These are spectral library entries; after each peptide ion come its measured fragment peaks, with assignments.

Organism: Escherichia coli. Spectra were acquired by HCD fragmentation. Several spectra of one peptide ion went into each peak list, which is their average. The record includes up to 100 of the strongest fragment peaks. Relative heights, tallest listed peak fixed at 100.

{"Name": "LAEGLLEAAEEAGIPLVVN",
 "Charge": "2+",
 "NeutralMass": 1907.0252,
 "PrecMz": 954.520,
 "ions": [[133.0608, 27, "y1"], [136.0756, 11], [141.1022, 3], [143.1177, 3], [147.1129, 4], [157.1332, 3, "a2"], [169.0972, 10], [171.1492, 10], [175.1190, 15], [183.1491, 42], [185.1283, 5, "b2"], [187.1080, 7], [187.1442, 5], [197.1288, 3], [199.1440, 18], [199.1801, 4], [201.1232, 5], [203.0849, 4], [212.1469, 9], [213.1602, 3], [214.1185, 5, "y2-18"], [215.1026, 17, "y2-17"], [215.1388, 6], [227.1028, 4], [227.1754, 5], [228.1339, 4], [229.1185, 4], [232.1289, 37, "y2"], [243.1333, 3], [282.2173, 9], [300.1552, 4, "internal EGL"], [306.1583, 6], [310.2122, 100, "internal PLV"], [314.1715, 4, "b3"], [326.1709, 9], [331.1973, 10, "y3"], [354.1658, 19], [381.2858, 14], [385.2442, 10], [386.2404, 11], [409.2811, 37, "internal PLVV"], [415.1972, 12], [425.2019, 18], [439.2553, 5], [456.2820, 5], [457.2670, 23], [464.1765, 3], [520.2555, 6], [524.3102, 6, "y5-17"], [541.3349, 95, "y5"], [555.3119, 3], [597.3613, 7, "b6"], [599.2950, 4], [628.3148, 4], [642.3100, 8], [648.3137, 7], [656.3649, 4], [671.3047, 7], [726.4039, 12, "b7"], [755.3928, 11], [761.3926, 8], [785.3942, 6], [797.4408, 16, "b8"], [819.3969, 25], [868.4749, 15, "b9"], [890.4374, 14], [891.4401, 14], [942.4688, 6], [997.5206, 16, "b10"], [1019.5096, 6], [1054.5397, 5], [1070.5039, 4], [1084.5168, 5], [1105.5317, 19], [1106.5309, 25], [1126.5640, 16, "b11"], [1141.5421, 6], [1183.5900, 6], [1197.5977, 10, "b12"], [1218.6151, 10], [1219.6162, 16], [1236.6119, 10, "b13-18"], [1254.6212, 47, "b13"], [1319.6632, 10], [1320.6675, 21], [1367.7025, 21, "b14"]]}
Confidence: 99%

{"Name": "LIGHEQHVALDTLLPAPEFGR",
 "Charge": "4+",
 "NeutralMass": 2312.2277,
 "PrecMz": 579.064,
 "ions": [[169.1345, 3], [170.1019, 2], [175.1203, 11, "y1"], [183.1506, 5, "internal LP-28"], [185.1298, 4, "internal AL"], [187.1455, 4, "internal TL-28"], [197.1300, 3, "internal TL-18"], [199.1092, 5, "internal PE-28"], [199.1819, 14, "a2"], [201.1249, 2, "internal LD-28"], [211.1456, 4, "internal LP"], [213.1613, 2], [215.1403, 5, "internal TL"], [215.6259, 2], [217.0833, 3, "internal DT"], [217.1358, 3], [221.1299, 6], [226.1204, 2], [227.1043, 8, "internal PE"], [227.1770, 5, "b2"], [229.1202, 2, "internal LD"], [229.1565, 3], [232.1420, 2, "y2"], [235.1202, 3], [244.1317, 3], [245.1310, 2], [282.1835, 2, "internal LPA"], [300.1579, 2, "internal ALD"], [303.1572, 37, "y5^2+"], [312.1575, 4], [338.6775, 2, "y6^2+"], [345.2272, 4], [362.1847, 3, "y3-17"], [374.1740, 2, "internal PEF"], [379.2114, 20, "y3"], [383.1947, 3], [387.2034, 18, "y7^2+"], [394.2173, 3], [401.2067, 3, "internal ALDT"], [408.2147, 9, "b7^2+"], [421.2588, 2, "b4"], [430.2463, 12], [436.7254, 3], [443.7507, 6, "y8^2+"], [457.7492, 13, "b8^2+"], [479.2705, 2], [493.2678, 31, "b9^2+"], [494.2437, 6, "internal EQHV"], [508.2548, 11, "y4"], [535.7482, 6], [544.7636, 4], [545.2695, 5], [549.8101, 15, "b10^2+"], [551.2981, 4], [588.2821, 5, "y5-17"], [592.3002, 5], [601.3057, 4], [605.3081, 89, "y5"], [607.3229, 47, "b11^2+"], [634.8444, 2], [635.3419, 3], [635.8409, 11], [640.3347, 2], [643.8507, 5], [648.8427, 77, "b12-18^2+"], [657.8479, 41, "b12^2+"], [676.3462, 16, "y6"], [678.3649, 5, "b6"], [688.3228, 3], [691.3820, 7, "y13-18^2+"], [700.3921, 5, "y13^2+"], [705.3895, 11, "b13-18^2+"], [714.3923, 9, "b13^2+"], [756.3754, 3, "y7-17"], [759.3621, 3], [770.9323, 2, "b14^2+"], [772.4029, 3], [773.3990, 100, "y7"], [815.4212, 9, "b7"], [886.4914, 4, "y8"], [914.4928, 11, "b8"], [985.5278, 9, "b9"], [987.4873, 6], [1070.5085, 4], [1098.6117, 3, "b10"], [1213.6417, 3, "b11"], [1296.6821, 4, "b12-18"]]}
Confidence: 99%

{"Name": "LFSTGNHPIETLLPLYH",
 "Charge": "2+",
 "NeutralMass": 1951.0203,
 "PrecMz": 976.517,
 "ions": [[110.0719, 31, "imm(H)"], [120.0812, 28, "imm(F)"], [129.1026, 15], [130.0867, 4], [133.0434, 3], [136.0760, 15, "imm(Y)"], [147.1130, 8], [156.0772, 100, "y1"], [157.0975, 6], [171.0767, 7, "internal ST-18"], [171.1132, 2], [172.0722, 3, "internal GN"], [183.1496, 11], [187.0719, 4], [187.1082, 4], [189.0873, 3, "internal ST"], [200.1398, 2], [217.0823, 3], [218.1505, 18], [225.1602, 3], [231.0981, 3, "internal ET"], [233.1654, 6, "a2"], [247.1444, 3], [260.1069, 3], [261.1603, 4, "b2"], [262.0863, 3], [262.1193, 4], [263.1035, 4], [270.1455, 3], [270.1817, 4], [273.1357, 3], [275.1394, 3], [286.1040, 6], [301.1141, 3], [301.1303, 10, "y2-18"], [302.8010, 8], [304.1144, 5], [319.1406, 49, "y2"], [327.2036, 4], [330.1301, 3], [331.1078, 3], [333.1775, 11], [340.1873, 3, "internal PIE"], [346.1247, 2], [374.2081, 9, "internal PLY"], [430.1755, 5], [432.2249, 4, "y3"], [441.2354, 2, "internal PIET"], [448.1859, 3], [461.1524, 4], [462.2722, 4], [480.2464, 17], [497.2111, 3], [511.2675, 2, "y4-18"], [529.2781, 52, "y4"], [536.3089, 3], [560.2202, 3], [579.3149, 5], [590.2939, 3, "b11-18^2+"], [599.3006, 3, "b11^2+"], [641.8448, 3], [642.3585, 6, "y5"], [655.8419, 3, "b12^2+"], [659.3494, 5], [666.3474, 8], [712.3445, 3], [713.3740, 3], [729.3694, 13, "a7"], [739.3521, 3, "b7-18"], [740.3447, 3, "b7-17"], [757.3639, 22, "b7"], [767.3944, 8], [804.4631, 3], [927.4252, 13], [928.4289, 14], [950.4121, 3], [967.5038, 6, "b9"], [1026.4937, 8], [1027.4969, 10], [1049.4792, 3], [1050.4938, 4], [1096.5448, 6, "b10"], [1163.6060, 3], [1179.5808, 6, "b11-18"], [1195.6760, 10, "y10"], [1197.5872, 7, "b11"], [1212.5546, 4], [1213.5605, 6], [1282.6826, 3, "a12"], [1292.6652, 6, "b12-18"], [1295.7076, 3], [1310.6807, 16, "b12"], [1327.5977, 4], [1395.7635, 4, "a13"], [1405.7520, 3, "b13-18"], [1406.7428, 5, "b13-17"], [1423.7607, 29, "b13"], [1633.8977, 6, "b15"], [1796.9567, 4, "b16"], [1797.9611, 5, "b16 isotope"]]}
Confidence: 99%

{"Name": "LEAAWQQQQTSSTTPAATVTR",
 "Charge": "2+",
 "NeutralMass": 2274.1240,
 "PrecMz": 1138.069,
 "ions": [[159.0916, 61, "imm(W)"], [175.1187, 14, "y1"], [213.0866, 20], [219.1345, 17], [221.1283, 19], [226.1186, 12, "internal AAT-18"], [231.0960, 27], [243.1340, 37, "b2"], [244.1297, 17, "internal AAT"], [245.1116, 13], [249.1235, 26], [262.1388, 19], [276.1669, 15, "y2"], [314.1715, 38, "b3"], [315.1410, 10], [318.1296, 13], [332.1611, 16], [350.1724, 13], [375.2273, 30], [385.2094, 14, "b4"], [427.2554, 51], [428.2073, 11], [431.2141, 12], [449.2255, 16], [461.1981, 17], [476.2825, 22, "y4"], [479.2128, 13], [527.2791, 12], [547.3220, 12, "y5"], [548.2357, 11], [566.2477, 13], [571.2858, 17, "b5"], [593.2946, 31], [673.2893, 26], [674.2893, 33], [676.3768, 28], [680.3349, 10], [697.3370, 22], [715.4112, 85, "y7"], [800.3280, 16], [816.4579, 22, "y8"], [887.3740, 11], [891.8589, 26], [900.3580, 26], [900.8635, 64], [901.3640, 83], [917.5073, 17, "y9"], [936.4034, 14], [936.9049, 26], [939.4549, 18], [941.8998, 11], [949.9031, 21], [950.3954, 45], [950.8970, 82], [956.4468, 11], [983.4233, 11], [984.4186, 17], [985.4255, 21], [1004.5336, 23, "y10"], [1006.9421, 13], [1007.4408, 40], [1053.5270, 17], [1054.5314, 18], [1055.9471, 10], [1056.4519, 17], [1064.4528, 22], [1064.9504, 80], [1073.9615, 15], [1091.5620, 43, "y11"], [1116.0016, 18], [1120.4990, 25], [1121.5026, 29], [1122.4908, 22], [1129.0054, 56], [1192.6141, 46, "y12"], [1250.5262, 16], [1251.5292, 17], [1291.5920, 9], [1320.6689, 36, "y13"], [1322.6627, 11], [1326.7255, 15], [1331.6779, 10], [1350.6775, 12], [1383.5739, 11], [1431.7050, 12, "y14-17"], [1448.7264, 32, "y14"], [1544.7960, 11], [1559.7732, 14, "y15-17"], [1576.7941, 55, "y15"], [1577.8051, 100, "y15 isotope"], [1598.6465, 17], [1599.6490, 28], [1600.6486, 35], [1601.6812, 23], [1602.7136, 16], [1622.8401, 23], [1704.8524, 20, "y16"], [1705.8440, 25, "y16 isotope"], [1872.7992, 10], [1900.7952, 14]]}
Confidence: 99%

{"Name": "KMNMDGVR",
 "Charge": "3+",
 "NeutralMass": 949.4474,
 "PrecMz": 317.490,
 "ions": [[101.1079, 7, "a1"], [104.0533, 59, "imm(M)"], [106.0492, 2], [110.0717, 12], [112.0874, 7, "imm(R-17)"], [113.0713, 2], [114.1029, 2], [115.0869, 6], [116.0709, 12], [120.0810, 15], [127.0506, 3], [127.0868, 1], [127.1232, 2], [129.1025, 100, "internal GV-28"], [130.0865, 11], [130.0975, 4], [132.0883, 4], [133.0973, 2], [136.0758, 6], [139.0868, 2], [142.0975, 3], [143.1181, 5], [144.0882, 17], [145.0609, 3, "internal DG-28"], [147.1129, 23], [153.0659, 2], [155.1180, 3], [157.0972, 7, "internal GV"], [157.1088, 2, "y1-18"], [158.0924, 27, "y1-17"], [160.0919, 2], [167.1181, 4], [170.0922, 2], [173.0558, 2, "internal DG"], [175.1191, 79, "y1"], [177.1024, 6], [181.0973, 2], [184.1447, 2], [185.1652, 2], [194.1289, 3], [195.1129, 3], [196.6004, 1], [198.0902, 2], [198.1239, 13], [201.0693, 1], [204.1346, 15], [209.0920, 3], [215.1199, 5], [216.1208, 12], [217.1346, 13], [218.0958, 2], [220.6019, 7], [225.1056, 6], [226.1190, 13], [229.0640, 3], [236.1395, 2], [242.1323, 9, "b2-18"], [243.1155, 3, "b2-17"], [244.1286, 2], [245.1289, 7], [247.0746, 1, "internal MD"], [254.1132, 2], [257.1617, 3, "y2-17"], [259.1590, 8], [260.1419, 5, "b2"], [264.1349, 2], [274.1875, 9, "y2"], [281.1610, 7], [284.1354, 2], [288.1536, 11], [294.1818, 10], [296.1715, 9], [298.1876, 3], [311.1537, 3], [314.1823, 5, "y3-17"], [324.6442, 2], [329.1644, 14], [331.2089, 85, "y3"], [339.1488, 6], [356.1751, 15, "b3-18"], [357.1581, 22, "b3-17"], [370.1631, 1], [374.1859, 26, "b3"], [383.1730, 3], [390.1997, 1], [391.2352, 16], [400.2013, 22], [411.1995, 3], [412.2015, 3], [417.2272, 13], [418.2234, 3], [428.2255, 37, "y4-18"], [438.2091, 3], [440.1960, 1], [446.2359, 28, "y4"], [456.2203, 2], [488.2010, 2, "b4-17"], [505.2263, 3, "b4"], [559.2655, 2, "y5-18"], [608.2786, 1]]}
Confidence: 99%